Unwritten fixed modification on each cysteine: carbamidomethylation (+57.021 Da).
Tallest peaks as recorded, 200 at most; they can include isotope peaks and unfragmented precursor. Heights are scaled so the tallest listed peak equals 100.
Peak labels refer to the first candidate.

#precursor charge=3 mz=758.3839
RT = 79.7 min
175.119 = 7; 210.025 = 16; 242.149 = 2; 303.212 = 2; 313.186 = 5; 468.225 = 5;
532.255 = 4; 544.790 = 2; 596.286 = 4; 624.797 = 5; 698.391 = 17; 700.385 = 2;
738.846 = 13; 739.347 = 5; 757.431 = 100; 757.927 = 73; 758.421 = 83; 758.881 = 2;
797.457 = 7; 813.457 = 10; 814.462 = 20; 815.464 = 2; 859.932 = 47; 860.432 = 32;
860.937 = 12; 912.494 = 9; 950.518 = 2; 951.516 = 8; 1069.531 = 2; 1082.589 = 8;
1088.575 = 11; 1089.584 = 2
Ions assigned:
y1 175.119
y6 698.391
y7 797.457
y8 912.494
y10 1082.589
b8 2+ 468.225
b9 2+ 532.255
b10 2+ 596.286
b11 2+ 624.797
b13 2+ 738.846
b13 2+ iso1 739.347
Top candidate: RANQHAQEQQGLDVPQNLAR (confidence 90%)
Mods: none | Chemical formula: C93H153N35O32 | Error: -5.4 ppm | Matched intensity: 16% | From protein: DNA-binding transcriptional regulator NtrC (glnG, Q88CY1) | Position in protein: 118-137 | Taxon: Pseudomonas putida | Observed mass: 2272.130 Da | Order not fixed by the main ion series: R1-E8, P15-A19

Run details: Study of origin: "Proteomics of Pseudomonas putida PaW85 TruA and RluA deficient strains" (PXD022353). Derived from Pseudomonas putida KT2440. Sample conditions: strain: PaW85 (KT2440 isogenic); material: whole cells; genotype: rluA deletion; medium: M9 glucose + casamino acids; time: mid-log phase. The peptides come from proteins digested with trypsin. MS used: LTQ Orbitrap XL.